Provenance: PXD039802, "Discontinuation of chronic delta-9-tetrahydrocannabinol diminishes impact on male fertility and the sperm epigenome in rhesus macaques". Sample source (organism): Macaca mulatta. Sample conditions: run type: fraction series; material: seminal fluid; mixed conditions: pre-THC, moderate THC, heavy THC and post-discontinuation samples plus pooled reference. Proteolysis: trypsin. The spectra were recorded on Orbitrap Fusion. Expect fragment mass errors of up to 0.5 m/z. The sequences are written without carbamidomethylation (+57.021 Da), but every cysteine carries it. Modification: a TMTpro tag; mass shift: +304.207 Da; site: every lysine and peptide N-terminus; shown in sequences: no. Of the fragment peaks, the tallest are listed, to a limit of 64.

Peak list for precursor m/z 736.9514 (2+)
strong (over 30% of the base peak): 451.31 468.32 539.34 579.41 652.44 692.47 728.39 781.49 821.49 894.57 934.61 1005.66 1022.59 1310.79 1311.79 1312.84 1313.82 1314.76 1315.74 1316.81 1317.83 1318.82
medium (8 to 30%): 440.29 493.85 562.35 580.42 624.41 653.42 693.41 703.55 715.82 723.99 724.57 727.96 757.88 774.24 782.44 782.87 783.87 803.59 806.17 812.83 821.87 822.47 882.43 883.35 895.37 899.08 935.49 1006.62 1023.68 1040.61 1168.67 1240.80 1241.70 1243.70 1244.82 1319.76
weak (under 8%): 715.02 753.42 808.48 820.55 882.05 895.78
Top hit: YALELQK, 0.99
Modified residues: only the fixed ones
Chemical formula: C56[13C]14H115N11[15N]4O18
Calculated mass: 1471.8896 Da
Precursor error: -0.9 ppm
Intensity explained: 52%
Bonds covered: 6 of 6
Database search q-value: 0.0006
Source protein: Alkaline phosphatase (ALPL, A0A1D5R5B1)
Position in protein: 39-45
Taxon: Macaca mulatta
Precursor neutral mass: 1471.888 Da
Residues the ladder does not order: none
Annotated peaks: 451.31 [y1], 579.41 [y2], 692.47 [y3], 821.49 [y4], 934.61 [y5], 1005.66 [y6], 468.32 [b1], 539.34 [b2], 652.44 [b3], 781.49 [b4], 894.57 [b5], 1022.59 [b6], 562.35 [y2-NH3], 440.29 [a1], 624.41 [a3], 753.42 [a4], 727.96 [prec-H2O^2], 580.42 [y2 isotope], 653.42 [b3 isotope], 693.41 [y3 isotope], 782.44 [b4 isotope], 935.49 [y5 isotope], 1006.62 [y6 isotope], 1023.68 [b6 isotope]